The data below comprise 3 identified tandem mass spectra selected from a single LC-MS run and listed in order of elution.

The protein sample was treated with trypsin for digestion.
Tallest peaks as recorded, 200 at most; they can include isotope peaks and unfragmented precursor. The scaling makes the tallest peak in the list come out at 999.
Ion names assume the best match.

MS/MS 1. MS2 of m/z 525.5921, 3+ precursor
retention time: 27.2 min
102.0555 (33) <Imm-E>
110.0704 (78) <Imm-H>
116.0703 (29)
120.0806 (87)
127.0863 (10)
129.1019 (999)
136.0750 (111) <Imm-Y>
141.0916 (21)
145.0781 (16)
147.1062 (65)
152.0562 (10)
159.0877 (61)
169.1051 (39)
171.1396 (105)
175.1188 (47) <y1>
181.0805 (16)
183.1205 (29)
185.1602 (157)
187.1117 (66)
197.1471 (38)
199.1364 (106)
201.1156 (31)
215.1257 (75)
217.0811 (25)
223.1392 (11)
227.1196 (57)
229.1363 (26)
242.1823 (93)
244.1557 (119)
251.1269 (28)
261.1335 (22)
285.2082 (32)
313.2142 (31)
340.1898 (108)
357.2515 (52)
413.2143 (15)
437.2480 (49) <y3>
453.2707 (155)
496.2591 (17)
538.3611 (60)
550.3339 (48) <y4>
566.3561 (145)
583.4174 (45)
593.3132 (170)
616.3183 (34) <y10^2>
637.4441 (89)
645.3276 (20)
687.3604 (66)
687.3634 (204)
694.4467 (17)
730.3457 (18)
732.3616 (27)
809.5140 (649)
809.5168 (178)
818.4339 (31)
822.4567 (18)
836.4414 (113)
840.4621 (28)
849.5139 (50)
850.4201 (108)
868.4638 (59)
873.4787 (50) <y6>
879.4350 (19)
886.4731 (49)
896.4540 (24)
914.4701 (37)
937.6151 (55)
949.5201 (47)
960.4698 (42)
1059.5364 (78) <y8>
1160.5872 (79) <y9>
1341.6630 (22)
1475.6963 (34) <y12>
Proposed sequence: VDEATGEWHIVYR - high, 90%
Formula: C71H103N19O22; Explained intensity: 11%; Bond coverage: 8 of 12; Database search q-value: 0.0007; Observed mass: 1573.754 Da

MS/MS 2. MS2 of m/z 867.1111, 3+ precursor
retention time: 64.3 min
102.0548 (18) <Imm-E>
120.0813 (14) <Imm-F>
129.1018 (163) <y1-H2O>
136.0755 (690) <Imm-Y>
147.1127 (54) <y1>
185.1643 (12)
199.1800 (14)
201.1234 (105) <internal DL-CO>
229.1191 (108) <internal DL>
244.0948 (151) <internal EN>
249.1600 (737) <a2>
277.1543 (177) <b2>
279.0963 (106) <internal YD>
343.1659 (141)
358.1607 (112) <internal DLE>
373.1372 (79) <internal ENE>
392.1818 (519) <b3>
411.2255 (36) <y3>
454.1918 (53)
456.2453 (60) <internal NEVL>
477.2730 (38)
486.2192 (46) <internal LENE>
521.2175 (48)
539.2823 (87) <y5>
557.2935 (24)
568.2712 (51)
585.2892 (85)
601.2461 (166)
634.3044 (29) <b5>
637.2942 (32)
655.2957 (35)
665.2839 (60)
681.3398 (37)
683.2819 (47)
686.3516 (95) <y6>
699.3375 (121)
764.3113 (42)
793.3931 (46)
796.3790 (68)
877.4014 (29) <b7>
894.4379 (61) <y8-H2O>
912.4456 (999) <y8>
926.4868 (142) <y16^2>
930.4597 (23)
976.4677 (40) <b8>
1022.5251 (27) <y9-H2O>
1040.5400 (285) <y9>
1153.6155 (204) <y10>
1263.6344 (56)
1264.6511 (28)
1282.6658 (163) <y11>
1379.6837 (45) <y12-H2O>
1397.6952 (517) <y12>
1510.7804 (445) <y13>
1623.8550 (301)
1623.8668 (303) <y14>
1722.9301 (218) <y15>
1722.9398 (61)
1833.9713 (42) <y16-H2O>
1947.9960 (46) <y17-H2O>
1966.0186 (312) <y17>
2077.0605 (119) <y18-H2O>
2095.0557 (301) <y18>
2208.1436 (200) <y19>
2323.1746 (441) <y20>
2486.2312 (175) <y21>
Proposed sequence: IYDLENEVLIDELKPEFAGYTK - very high, 99%
Formula: C120H183N25O39; Explained intensity: 84%; Bond coverage: 18 of 21; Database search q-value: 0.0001; Observed mass: 2598.311 Da

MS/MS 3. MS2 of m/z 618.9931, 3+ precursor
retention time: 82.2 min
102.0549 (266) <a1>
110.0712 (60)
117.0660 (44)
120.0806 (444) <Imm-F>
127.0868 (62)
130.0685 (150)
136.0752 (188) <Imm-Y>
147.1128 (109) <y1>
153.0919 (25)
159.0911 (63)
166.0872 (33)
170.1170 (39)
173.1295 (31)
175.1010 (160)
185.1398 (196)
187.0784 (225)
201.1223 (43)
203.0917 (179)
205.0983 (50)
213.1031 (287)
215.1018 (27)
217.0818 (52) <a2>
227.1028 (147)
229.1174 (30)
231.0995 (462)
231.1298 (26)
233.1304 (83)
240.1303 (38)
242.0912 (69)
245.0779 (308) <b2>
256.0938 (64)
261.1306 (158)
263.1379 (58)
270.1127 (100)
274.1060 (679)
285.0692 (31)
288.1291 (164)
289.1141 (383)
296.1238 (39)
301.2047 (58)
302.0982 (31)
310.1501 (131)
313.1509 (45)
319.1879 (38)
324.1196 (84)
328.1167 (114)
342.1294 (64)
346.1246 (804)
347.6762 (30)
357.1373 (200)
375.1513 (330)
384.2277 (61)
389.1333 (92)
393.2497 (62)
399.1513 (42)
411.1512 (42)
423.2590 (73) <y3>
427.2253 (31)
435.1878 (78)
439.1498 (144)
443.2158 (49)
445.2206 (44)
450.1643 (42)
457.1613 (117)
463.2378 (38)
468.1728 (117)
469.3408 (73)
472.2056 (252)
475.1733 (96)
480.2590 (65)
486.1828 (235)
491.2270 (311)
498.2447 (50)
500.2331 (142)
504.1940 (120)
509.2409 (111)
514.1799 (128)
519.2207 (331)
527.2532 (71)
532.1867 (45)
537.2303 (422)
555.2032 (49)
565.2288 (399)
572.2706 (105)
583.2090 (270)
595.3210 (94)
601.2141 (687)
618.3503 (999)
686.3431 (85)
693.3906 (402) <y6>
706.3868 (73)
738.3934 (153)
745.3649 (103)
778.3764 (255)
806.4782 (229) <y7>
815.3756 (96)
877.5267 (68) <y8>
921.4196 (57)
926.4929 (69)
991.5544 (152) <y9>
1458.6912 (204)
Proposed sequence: EDLPYFVNALGNVLYK - high, 90%
Formula: C88H131N19O25; Explained intensity: 15%; Bond coverage: 7 of 15; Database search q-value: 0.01; Observed mass: 1853.957 Da